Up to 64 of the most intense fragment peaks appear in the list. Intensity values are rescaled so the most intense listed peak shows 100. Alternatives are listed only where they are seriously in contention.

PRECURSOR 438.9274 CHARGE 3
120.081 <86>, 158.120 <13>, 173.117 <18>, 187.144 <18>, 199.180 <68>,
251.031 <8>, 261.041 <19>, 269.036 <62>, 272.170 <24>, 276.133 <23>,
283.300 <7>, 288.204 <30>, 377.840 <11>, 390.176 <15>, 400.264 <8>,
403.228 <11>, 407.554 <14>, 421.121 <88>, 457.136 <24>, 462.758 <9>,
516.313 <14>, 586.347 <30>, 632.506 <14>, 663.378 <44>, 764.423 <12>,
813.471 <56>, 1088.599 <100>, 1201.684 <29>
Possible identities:
1. LLFQNLWKPR, near certain
Mods: none
Formula: C64H99N17O13
Theoretical neutral mass: 1313.7608 Da
Matched intensity: 52%
Stretches of unproven order: F3-Q4, N5-L6, P9-R10
Labelled peaks: 120.08 = immonium F; 199.18 = a2; 272.17 = y2; 276.13 = int. FQ; 390.18 = int. FQN; 400.26 = y3; 462.76 = y7-NH3^2; 586.35 = y4; 813.47 = y6; 1088.60 = y8; 1201.68 = y9

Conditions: The sample material stems from Homo sapiens. Sample conditions: strain: HEK293; material: nuclear extract; extract: biotinylated RNA oligonucleotide pull-down. Proteins were digested with trypsin. MS used: Q Exactive. Where isotope peaks gave a fragment's charge, it was converted to its singly charged m/z.